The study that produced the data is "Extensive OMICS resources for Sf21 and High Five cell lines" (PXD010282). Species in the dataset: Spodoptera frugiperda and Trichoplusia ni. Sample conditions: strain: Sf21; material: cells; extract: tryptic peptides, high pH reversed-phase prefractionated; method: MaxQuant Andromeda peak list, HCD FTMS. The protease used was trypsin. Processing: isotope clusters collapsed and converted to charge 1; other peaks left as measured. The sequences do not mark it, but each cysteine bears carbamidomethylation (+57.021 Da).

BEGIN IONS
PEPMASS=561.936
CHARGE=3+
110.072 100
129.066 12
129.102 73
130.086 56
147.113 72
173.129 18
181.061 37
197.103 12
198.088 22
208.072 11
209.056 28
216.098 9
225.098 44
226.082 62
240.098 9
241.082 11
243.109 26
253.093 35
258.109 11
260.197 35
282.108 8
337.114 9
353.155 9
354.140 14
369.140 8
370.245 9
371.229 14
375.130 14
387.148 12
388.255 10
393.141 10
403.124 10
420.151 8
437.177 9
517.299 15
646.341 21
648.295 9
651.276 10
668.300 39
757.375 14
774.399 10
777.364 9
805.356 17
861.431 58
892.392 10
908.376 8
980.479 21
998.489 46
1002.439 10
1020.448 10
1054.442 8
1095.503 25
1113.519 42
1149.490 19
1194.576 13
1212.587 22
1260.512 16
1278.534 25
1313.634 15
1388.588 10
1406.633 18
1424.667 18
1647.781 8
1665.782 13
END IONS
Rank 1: QNQTVDHSQEEQLK
Reliability: high, 99%
Chemical formula: C68H110N22O28
Cleavages seen: 12 of 13
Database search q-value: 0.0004
Observed mass: 1682.786 Da
Order not fixed by the main ion series: Q1-N2
Fragment annotation: 110.072 imm(H), 129.102 y(1)-H2O+, 130.086 y(1)-NH3+, 147.113 y(1)+, 198.088 internal-SQ-H2O, 216.098 internal-SQ, 225.098 b(2)-H2O+, 226.082 b(2)-NH3+, 240.098 internal-QE-H2O, 243.109 b(2)+, 253.093 internal-DH, 258.109 internal-QE, 260.197 y(2)+, 353.155 b(3)-H2O+, 354.140 b(3)-NH3+, 369.140 internal-QEE-H2O, 370.245 y(3)-H2O+, 371.229 y(3)-NH3+, 387.148 internal-QEE, 388.255 y(3)+, 517.299 y(4)+, 646.341 y(5)+, 668.300 b(6)-H2O+, 757.375 y(6)-NH3+, 774.399 y(6)+, 805.356 b(7)-H2O+, 861.431 y(7)+, 892.392 b(8)-H2O+, 980.479 y(8)-H2O+, 998.489 y(8)+, 1020.448 b(9)-H2O+, 1095.503 y(9)-H2O+, 1113.519 y(9)+, 1149.490 b(10)-H2O+, 1194.576 y(10)-H2O+, 1212.587 y(10)+, 1278.534 b(11)-H2O+, 1313.634 y(11)+, 1424.667 y(12)-NH3+